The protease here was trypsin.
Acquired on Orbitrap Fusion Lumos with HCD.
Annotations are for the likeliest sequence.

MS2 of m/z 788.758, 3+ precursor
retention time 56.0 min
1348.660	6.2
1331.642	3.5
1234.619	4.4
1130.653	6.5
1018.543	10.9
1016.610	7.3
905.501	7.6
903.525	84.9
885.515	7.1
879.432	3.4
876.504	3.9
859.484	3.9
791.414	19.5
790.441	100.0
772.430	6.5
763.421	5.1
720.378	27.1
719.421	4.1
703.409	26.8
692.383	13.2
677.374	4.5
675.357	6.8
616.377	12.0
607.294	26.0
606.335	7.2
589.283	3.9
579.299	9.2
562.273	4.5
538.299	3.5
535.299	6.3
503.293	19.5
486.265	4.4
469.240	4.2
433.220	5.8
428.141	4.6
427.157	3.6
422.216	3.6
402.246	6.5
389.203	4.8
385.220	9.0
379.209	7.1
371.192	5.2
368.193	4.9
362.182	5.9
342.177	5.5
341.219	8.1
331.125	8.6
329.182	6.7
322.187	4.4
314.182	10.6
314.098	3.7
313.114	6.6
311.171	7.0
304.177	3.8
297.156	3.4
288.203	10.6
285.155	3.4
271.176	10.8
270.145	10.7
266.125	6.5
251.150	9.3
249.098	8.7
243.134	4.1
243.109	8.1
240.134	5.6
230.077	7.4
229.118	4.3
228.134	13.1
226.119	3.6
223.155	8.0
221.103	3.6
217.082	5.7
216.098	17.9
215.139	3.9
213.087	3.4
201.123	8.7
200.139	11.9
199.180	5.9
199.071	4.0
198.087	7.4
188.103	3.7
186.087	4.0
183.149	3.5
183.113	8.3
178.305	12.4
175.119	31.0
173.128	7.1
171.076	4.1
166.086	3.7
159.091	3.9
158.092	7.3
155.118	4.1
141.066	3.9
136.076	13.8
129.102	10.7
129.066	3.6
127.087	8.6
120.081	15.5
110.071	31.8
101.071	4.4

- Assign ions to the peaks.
    175.119 y1
  288.203 y2
  402.246 y3
  503.293 y4
  616.377 y5
  703.409 y6
  790.441 y7
  903.525 y8
  1016.610 y9
  1130.653 y10
  186.087 b3
  243.109 b4
  342.177 b5
  607.294 b7
  720.378 b8
  791.414 b9
  1018.543 b11
  1234.619 b13
  1348.660 b14
  271.176 y2-NH3
  385.220 y3-NH3
  486.265 y4-NH3
  772.430 y7-H2O
  885.515 y8-H2O
  589.283 b7-H2O
  1331.642 b14-NH3
  158.092 a3
  314.182 a5
  579.299 a7
  692.383 a8
  763.421 a9
  129.066 int. GA
  173.128 int. IS-CO
  183.113 int. IS-H2O
  188.103 int. NT-CO
  198.087 int. NT-H2O
  199.071 int. TD-H2O
  200.139 int. VQ-CO
  201.123 int. IS
  215.139 int. IT
  216.098 int. NT
  217.082 int. TD
  223.155 int. HI-CO
  228.134 int. VQ
  230.077 int. DN
  251.150 int. HI
  266.125 int. QH
  285.155 int. GVQ
  311.171 int. LNT-H2O
  313.114 int. NTD-H2O
  322.187 int. HIA
  329.182 int. LNT
  331.125 int. NTD
  341.219 int. NII
  379.209 int. QHI
  389.203 int. SSIT
  422.216 int. GVQH
  101.071 immonium Q
  110.071 immonium H

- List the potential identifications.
  GGAGVQHIALNTDNIISSITNLR
Est. probability: 99%

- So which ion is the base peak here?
  Ion y7 is the peak at m/z 790.441: the last 7 residues (SSITNLR), charge 1+.

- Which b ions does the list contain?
  b3, b4, b5, b7, b8, b9, b11, b13 and b14.

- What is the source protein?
  4-hydroxyphenylpyruvate dioxygenase (O3P69_012295, A0AAW0TD98), residues 261 to 283.